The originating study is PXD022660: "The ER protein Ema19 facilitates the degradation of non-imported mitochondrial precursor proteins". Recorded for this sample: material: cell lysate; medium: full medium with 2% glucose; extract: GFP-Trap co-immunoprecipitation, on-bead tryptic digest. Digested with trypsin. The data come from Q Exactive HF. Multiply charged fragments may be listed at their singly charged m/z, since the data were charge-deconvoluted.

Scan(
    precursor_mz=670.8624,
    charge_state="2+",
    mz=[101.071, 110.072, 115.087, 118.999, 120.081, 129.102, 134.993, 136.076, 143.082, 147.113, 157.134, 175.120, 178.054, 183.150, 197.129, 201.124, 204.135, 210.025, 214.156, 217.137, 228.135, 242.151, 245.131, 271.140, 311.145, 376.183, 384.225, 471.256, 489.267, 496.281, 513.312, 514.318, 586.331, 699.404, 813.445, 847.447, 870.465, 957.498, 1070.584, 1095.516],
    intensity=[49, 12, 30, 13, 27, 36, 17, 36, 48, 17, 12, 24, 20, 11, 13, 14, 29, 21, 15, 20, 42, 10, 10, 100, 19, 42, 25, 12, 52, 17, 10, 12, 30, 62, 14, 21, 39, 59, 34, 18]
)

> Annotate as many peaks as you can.
147.113,y1
204.135,y2
376.183,y4
489.267,y5
699.404,y7
813.445,y8
870.465,y9
957.498,y10
1070.584,y11
143.082,b1
271.140,b2
384.225,b3
471.256,b4
129.102,y1-H2O
115.087,a1
201.124,internal-LS
214.156,internal-QL-CO
242.151,internal-QL
101.071,imm Q

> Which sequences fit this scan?
* [Carbamyl]-VQLSGNPILGDGK	90%

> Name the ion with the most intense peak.
The peak at m/z 271.140 belongs to b2, i.e. the first 2 residues (VQ), charge 1+.

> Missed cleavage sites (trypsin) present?
Zero missed sites.